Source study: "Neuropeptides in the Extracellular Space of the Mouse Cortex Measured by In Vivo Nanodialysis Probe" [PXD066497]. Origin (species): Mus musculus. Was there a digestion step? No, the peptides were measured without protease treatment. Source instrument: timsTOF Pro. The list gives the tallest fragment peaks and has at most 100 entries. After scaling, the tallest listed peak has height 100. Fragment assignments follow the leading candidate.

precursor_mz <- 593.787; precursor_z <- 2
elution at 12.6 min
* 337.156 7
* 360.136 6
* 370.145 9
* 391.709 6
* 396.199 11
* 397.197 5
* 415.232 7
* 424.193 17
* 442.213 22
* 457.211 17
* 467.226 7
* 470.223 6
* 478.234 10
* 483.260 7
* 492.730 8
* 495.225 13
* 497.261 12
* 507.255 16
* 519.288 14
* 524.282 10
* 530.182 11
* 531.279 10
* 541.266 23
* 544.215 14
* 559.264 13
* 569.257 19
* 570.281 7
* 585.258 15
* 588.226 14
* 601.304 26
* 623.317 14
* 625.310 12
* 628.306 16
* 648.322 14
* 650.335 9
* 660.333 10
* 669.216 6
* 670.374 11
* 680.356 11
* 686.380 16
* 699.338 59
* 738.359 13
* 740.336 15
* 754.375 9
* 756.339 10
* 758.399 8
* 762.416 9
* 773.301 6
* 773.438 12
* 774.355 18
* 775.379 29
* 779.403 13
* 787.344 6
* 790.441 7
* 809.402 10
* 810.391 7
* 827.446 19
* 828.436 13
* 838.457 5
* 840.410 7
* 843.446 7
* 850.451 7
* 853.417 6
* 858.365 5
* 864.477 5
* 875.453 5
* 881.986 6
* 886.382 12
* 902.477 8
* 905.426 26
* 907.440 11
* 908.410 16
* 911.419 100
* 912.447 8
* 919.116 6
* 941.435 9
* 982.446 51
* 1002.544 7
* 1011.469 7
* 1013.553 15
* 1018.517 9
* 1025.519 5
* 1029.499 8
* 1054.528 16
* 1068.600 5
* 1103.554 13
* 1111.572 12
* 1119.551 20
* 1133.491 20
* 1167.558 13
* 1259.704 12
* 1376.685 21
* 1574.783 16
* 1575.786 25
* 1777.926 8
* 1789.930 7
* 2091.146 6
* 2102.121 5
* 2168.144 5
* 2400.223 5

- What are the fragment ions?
  541.266 = y6+, 628.306 = y7+, 699.338 = y8+, 827.446 = y9+, 507.255 = y10++, 360.136 = b2+, 559.264 = b4+, 774.355 = b7+, 911.419 = b8+, 982.446 = b9+, 810.391 = y9-NH3+, 470.223 = b3-H2O+, 756.339 = b7-H2O+

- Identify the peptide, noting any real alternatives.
    [Acetyl]-MWKASAGHAVS [99%]

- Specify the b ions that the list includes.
  b2, b4, b7, b8 and b9.

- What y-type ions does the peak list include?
  y6, y7, y8, y9 and y10.

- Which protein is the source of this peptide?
  Src substrate cortactin (Cttn, Q60598), residues 1 to 11.